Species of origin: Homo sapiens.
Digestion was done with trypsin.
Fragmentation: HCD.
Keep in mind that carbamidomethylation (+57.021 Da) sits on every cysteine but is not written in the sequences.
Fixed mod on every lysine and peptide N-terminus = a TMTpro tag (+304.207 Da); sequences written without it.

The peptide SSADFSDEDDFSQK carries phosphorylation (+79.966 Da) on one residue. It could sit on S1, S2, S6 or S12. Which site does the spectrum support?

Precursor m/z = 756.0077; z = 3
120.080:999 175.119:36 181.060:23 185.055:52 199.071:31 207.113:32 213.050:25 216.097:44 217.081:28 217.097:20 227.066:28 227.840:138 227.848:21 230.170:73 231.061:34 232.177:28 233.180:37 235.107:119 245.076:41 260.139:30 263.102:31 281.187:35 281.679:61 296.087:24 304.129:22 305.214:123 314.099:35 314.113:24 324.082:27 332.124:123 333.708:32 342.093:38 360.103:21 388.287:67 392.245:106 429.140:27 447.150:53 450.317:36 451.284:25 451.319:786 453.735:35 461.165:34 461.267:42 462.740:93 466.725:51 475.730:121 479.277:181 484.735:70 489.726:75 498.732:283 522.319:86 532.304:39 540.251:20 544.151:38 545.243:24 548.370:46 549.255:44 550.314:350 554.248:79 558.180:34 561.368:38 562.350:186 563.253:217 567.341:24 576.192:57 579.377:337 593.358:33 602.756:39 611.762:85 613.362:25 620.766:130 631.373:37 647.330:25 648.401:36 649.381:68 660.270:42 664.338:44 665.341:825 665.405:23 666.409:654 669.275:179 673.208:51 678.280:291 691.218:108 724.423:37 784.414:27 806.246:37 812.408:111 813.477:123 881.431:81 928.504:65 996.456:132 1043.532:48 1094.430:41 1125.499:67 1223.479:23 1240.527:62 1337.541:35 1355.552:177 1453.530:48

The position is S6, as in SSADFS[Phospho]DEDDFSQK. On the basis of b2 at 479.277, b3 at 550.314 and b4 at 665.341, the site that fits is S6, not S2. Supporting ion data: b2 at 479.277, b3 at 550.314 and b4 at 665.341. Fit: S6, not S1. S6 fits y3 at 666.409, y4 at 813.477 and y5 at 928.504; the alternative, S12, fails to.

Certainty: 99%
Fragment matches: 120.080 (immonium F), 665.341 (b4), 451.319 (y1), 666.409 (y3), 550.314 (b3), 579.377 (y2), 562.350 (y2-NH3), 479.277 (b2), 1355.552 (b10-H3PO4), 996.456 (b7-H3PO4), 305.214 (tag ion), 813.477 (y4), 235.107 (int(FS)), 812.408 (b5), 392.245 (b1), 522.319 (a3), 881.431 (b6-H3PO4), 649.381 (y3-NH3), 1125.499 (b8-H3PO4), 928.504 (y5), 1240.527 (b9-H3PO4), 281.679 (y2-NH3^2+), 1043.532 (y6), 1453.530 (b10), 216.097 (int(SQ)), 461.267 (b2-H2O), 1094.430 (b7), 245.076 (int(DE)), 532.304 (b3-H2O), 342.093 (int(DED-H2O)), 561.368 (y2-H2O), 648.401 (y3-H2O), 231.061 (int(DD)), 207.113 (int(FS-CO)), 333.708 (y3^2+), 263.102 (int(DF)), 217.081 (int(DE-CO)), 227.066 (int(DE-H2O)), 784.414 (a5), 647.330 (b4-H2O), 451.284 (a2), 1223.479 (b8), 360.103 (int(DED)), 217.097 (int(FS-H2O))